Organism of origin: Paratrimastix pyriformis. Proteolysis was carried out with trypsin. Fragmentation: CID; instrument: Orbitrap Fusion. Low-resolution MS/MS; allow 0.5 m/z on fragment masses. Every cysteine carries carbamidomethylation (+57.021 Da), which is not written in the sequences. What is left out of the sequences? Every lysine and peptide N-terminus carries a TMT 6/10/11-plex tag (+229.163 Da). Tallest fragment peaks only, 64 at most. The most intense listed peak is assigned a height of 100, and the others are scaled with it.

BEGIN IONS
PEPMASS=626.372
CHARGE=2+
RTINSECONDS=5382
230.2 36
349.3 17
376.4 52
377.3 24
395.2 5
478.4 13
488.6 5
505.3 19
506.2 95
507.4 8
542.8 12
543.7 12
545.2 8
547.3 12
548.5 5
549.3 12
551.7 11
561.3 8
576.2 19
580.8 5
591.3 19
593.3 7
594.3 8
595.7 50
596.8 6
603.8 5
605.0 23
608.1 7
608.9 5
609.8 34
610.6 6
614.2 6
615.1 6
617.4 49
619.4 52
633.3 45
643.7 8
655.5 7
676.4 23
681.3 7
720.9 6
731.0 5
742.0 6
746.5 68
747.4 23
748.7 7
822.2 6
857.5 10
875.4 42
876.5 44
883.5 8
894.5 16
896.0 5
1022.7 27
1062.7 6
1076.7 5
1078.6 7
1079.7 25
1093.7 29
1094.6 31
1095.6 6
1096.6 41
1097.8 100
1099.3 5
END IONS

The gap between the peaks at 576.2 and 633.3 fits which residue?
The difference is 57.1, which corresponds to glycine (G), residue mass 57.0.

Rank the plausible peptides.
FELGAEK
Estimated confidence: 0.99

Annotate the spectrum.
506.2: b_2; 746.5: y_5; 619.4: b_3; 376.4: y_1; 617.4: prec-H2O^2; 633.3: y_4; 876.5: b_6; 875.4: y_6; 676.4: b_4; 747.4: b_5; 505.3: y_2; 576.2: y_3; 591.3: a_3; 349.3: a_1; 478.4: a_2; 857.5: y_6-H2O